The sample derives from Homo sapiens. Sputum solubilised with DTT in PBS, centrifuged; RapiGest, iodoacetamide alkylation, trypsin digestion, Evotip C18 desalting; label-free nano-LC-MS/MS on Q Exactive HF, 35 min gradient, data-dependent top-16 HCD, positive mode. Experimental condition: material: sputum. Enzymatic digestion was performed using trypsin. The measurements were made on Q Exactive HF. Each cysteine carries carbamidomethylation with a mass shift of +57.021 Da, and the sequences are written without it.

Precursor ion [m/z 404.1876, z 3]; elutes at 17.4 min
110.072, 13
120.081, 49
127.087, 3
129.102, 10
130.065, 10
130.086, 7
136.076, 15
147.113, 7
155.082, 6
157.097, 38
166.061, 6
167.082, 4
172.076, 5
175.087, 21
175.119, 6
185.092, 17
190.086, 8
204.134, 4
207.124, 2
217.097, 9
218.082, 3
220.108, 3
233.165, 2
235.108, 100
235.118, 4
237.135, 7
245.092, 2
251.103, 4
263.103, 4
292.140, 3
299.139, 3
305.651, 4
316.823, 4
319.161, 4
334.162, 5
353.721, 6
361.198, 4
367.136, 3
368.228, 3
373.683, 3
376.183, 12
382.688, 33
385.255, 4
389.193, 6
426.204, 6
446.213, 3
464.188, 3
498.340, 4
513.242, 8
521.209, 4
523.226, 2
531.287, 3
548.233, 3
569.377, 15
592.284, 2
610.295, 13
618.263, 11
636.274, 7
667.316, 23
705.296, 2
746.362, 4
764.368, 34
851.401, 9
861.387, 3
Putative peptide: DFPSPGPHGGDK
Assignment confidence: firm, 99%
Modifications: none; Elemental formula: C53H75N15O18; Precursor error: -0.4 ppm; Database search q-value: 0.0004; Protein: Mucin-5AC (MUC5AC, P98088); Taxon: Homo sapiens; Cleavage: one end was not made by the enzyme; Order not fixed by the main ion series: D1-F2, G10-D11
Explained peaks: {"H immonium": 110.072, "F immonium": 120.081, "int(PG-CO)": 127.087, "y1-H2O": 129.102, "y1-NH3": 130.086, "y1": 147.113, "int(PG)": 155.082, "int(PS-CO)": 157.097, "int(PS-H2O)": 167.082, "int(PS)": 185.092, "int(PH-CO)": 207.124, "a2": 235.108, "int(PH)": 235.118, "b2-H2O": 245.092, "b2": 263.103, "int(GPH)": 292.140, "y6²⁺": 305.651, "y10³⁺": 316.823, "y3": 319.161, "y7²⁺": 334.162, "int(HGGD)": 367.136, "y8-H2O²⁺": 373.683, "y4": 376.183, "y8²⁺": 382.688, "int(PGPH)": 389.193, "y9²⁺": 426.204, "int(PGPHG)": 446.213, "int(PHGGD)": 464.188, "y5": 513.242, "y6-H2O": 592.284, "y6": 610.295, "y7": 667.316, "y8-H2O": 746.362, "y8": 764.368, "y9": 851.401}